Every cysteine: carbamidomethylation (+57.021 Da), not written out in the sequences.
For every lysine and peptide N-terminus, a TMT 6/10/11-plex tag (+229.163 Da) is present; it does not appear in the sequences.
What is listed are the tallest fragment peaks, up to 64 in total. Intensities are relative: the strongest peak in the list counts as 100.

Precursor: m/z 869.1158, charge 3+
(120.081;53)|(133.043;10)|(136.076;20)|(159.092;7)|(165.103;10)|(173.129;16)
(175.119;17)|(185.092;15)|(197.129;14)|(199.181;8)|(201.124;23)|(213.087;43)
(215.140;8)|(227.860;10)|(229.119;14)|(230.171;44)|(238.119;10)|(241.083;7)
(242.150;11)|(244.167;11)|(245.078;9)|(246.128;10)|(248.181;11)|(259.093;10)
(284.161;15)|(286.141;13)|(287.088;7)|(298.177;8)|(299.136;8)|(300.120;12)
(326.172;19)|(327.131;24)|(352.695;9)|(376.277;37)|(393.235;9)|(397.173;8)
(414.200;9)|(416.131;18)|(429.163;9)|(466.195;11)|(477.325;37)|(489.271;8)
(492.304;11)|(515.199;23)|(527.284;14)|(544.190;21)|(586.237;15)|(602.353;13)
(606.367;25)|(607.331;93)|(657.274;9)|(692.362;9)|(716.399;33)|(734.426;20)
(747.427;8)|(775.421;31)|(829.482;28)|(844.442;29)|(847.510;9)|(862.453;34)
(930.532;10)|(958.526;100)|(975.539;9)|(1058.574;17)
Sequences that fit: {"YVDPASITLPSDEDLGDTEIII": 0.85, "something unlisted": 0.15}
Modifications: only the fixed ones; Elemental formula: C113[13C]4H186N23[15N]O42; Calculated mass: 2604.3261 Da; Precursor mass error: -0.2 ppm; Matched intensity: 31%; Bonds covered: 6 of 21; Protein's organism: Drosophila melanogaster; Measured neutral mass: 2604.326 Da; Specificity: one end was not made by the enzyme; Residues the ladder does not order: P4-A5, T8-I22
Peaks accounted for: b3 at 607.33, tag ion at 230.17, b6 at 862.45, b5 at 775.42, b6-H2O at 844.44, int(PSDED) at 544.19, Y immonium at 136.08, b8-H2O at 1058.57, int(DLG) at 286.14, int(PSD) at 300.12, b2 at 492.30, b7 at 975.54, b1 at 393.24, int(PSDE) at 429.16, int(PSDEDL) at 657.27, a5 at 747.43, int(LPS) at 298.18

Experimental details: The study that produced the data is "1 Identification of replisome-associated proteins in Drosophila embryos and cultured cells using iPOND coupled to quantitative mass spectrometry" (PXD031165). In terms of species, the sample is from Drosophila melanogaster. iPOND (isolation of proteins on nascent DNA) coupled to TMT quantitative proteomics was used to identify replication fork-associated proteins in post-MZT Drosophila embryos and cultured S2 cells. EdU pulse-labelled samples were compared with thymidine chase controls across biological replicates multiplexed in one TMT experiment per system. The sample: extract: iPOND streptavidin pull-down of EdU-labelled nascent chromatin; multiplexed conditions: EdU pulse and thymidine chase replicates. Proteins were proteolysed with trypsin. Fragmentation type: HCD.